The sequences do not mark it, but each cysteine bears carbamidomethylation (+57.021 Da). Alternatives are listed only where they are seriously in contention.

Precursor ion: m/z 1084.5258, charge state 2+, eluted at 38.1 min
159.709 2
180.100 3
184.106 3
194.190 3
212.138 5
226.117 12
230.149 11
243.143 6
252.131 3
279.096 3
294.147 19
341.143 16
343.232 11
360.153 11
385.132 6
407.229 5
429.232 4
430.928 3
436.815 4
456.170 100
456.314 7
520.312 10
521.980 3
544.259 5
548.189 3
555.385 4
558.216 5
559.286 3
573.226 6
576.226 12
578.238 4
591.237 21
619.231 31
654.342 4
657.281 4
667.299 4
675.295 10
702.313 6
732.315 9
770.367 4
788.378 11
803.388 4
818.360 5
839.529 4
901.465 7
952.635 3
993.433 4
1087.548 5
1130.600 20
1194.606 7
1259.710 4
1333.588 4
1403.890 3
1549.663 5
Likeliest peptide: (+26)-AGADDYLNKPFDSEVLLM(ox)K [90%]
Intensity explained: 73%
Bond coverage: 11 of 18
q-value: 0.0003
Source protein: Two component transcriptional regulator, winged helix family (Fjoh_3460, A5FEA3)
Organism: Flavobacterium johnsoniae
Neutral mass: 2167.037 Da
Order not fixed by the main ion series: A1-A3, N8-K9, P10-D12, S13-E14, M18-K19
Ion assignments:
159.709 2 unknown
180.100 3 unknown
184.106 3 unknown
194.190 3 unknown
212.138 5 unknown
226.117 12 b(3)
230.149 11 y(2)-CH4SO
243.143 6 int. NK
252.131 3 unknown
279.096 3 int. DY
294.147 19 y(2)
341.143 16 b(4)
343.232 11 y(3)-CH4SO
360.153 11 int. PFD
385.132 6 unknown
407.229 5 y(3)
429.232 4 int. SEVL
430.928 3 unknown
436.815 4 unknown
456.170 100 b(5)
456.314 7 y(4)-CH4SO
520.312 10 y(4)
521.980 3 unknown
544.259 5 unknown
548.189 3 unknown
555.385 4 y(5)-CH4SO
558.216 5 unknown
559.286 3 unknown
573.226 6 unknown
576.226 12 int. PFDSE
578.238 4 unknown
591.237 21 a(6)
619.231 31 b(6)
654.342 4 unknown
657.281 4 unknown
667.299 4 b(12)++
675.295 10 int. PFDSEV
702.313 6 unknown
732.315 9 b(7)
770.367 4 unknown
788.378 11 unknown
803.388 4 unknown
818.360 5 unknown
839.529 4 unknown
901.465 7 unknown
952.635 3 unknown
993.433 4 unknown
1087.548 5 unknown
1130.600 20 y(10)-CH4SO
1194.606 7 y(10)
1259.710 4 unknown
1333.588 4 b(12)
1403.890 3 unknown
1549.663 5 b(14)

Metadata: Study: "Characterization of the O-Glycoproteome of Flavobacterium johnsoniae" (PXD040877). Sample: Flavobacterium johnsoniae UW101. Sample conditions: strain: UW101; material: soluble fraction; extract: SDS-PAGE gel bands, trypsin digest. The protein sample was treated with trypsin for digestion. Mass spectrometer used: Orbitrap Fusion Lumos.